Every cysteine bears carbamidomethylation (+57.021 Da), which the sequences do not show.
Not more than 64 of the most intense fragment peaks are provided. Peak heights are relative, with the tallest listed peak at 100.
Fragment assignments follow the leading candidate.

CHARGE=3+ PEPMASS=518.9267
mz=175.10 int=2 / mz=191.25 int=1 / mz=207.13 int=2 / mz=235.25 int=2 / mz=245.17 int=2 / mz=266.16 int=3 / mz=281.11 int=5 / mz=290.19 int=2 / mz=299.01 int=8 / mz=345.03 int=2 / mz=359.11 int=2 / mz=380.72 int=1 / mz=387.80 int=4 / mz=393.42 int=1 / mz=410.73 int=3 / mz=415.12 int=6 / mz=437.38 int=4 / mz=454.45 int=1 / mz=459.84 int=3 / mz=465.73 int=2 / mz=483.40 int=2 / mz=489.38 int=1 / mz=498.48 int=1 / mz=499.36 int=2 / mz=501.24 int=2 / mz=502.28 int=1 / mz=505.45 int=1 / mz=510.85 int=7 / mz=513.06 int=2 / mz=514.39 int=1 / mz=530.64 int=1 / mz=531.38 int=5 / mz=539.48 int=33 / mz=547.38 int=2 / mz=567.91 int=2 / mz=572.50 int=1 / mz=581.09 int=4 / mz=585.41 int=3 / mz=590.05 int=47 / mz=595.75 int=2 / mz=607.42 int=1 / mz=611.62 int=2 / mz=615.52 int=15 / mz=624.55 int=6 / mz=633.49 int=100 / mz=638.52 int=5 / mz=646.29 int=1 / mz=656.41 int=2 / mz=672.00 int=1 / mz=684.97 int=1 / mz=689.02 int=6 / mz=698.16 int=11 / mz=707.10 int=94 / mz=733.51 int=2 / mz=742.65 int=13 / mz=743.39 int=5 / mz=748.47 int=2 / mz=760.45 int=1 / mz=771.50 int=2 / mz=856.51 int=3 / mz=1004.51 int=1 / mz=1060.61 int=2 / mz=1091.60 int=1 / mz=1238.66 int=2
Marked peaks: 175.10 = y1, 531.38 = y4, 266.16 = y4²⁺, 437.38 = y7²⁺, 510.85 = y8²⁺, 539.48 = y9²⁺, 590.05 = y10²⁺, 633.49 = y11²⁺, 707.10 = y12²⁺, 742.65 = y13²⁺, 743.39 = y6-NH3, 856.51 = y7-NH3, 1060.61 = y9-NH3, 624.55 = y11-H2O²⁺, 698.16 = y12-H2O²⁺, 359.11 = b4-H2O
Rank 1: AAFSTGFLNDARER
P(correct): 99%
Competing matches: nothing close
Calculated monoisotopic mass: 1553.7587 Da
Precursor mass error: -0.2 ppm
Share of listed intensity explained: 74%
Cleavages seen: 9 of 13
Precursor neutral mass: 1553.758 Da

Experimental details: Cell pellet bead-beaten in RIPA buffer; proteins separated on 3-8% Tris-acetate gel, silver-stained, sliced by size range, reduced, alkylated, trypsin-digested in gel; nanoLC-MS/MS on Orbitrap Fusion Lumos. Sample details: run type: fraction series; organism: Candidatus Nanohaloarchaeum antarcticus with Halorubrum lacusprofundi (enrichment co-culture); material: cells (whole cell protein extract); extract: SDS-PAGE gel slice, in-gel trypsin digest; fraction: gel slice 95-175 kDa. Digest: trypsin. MS instrument: Orbitrap Fusion Lumos. Fragment tolerance: 0.5 m/z.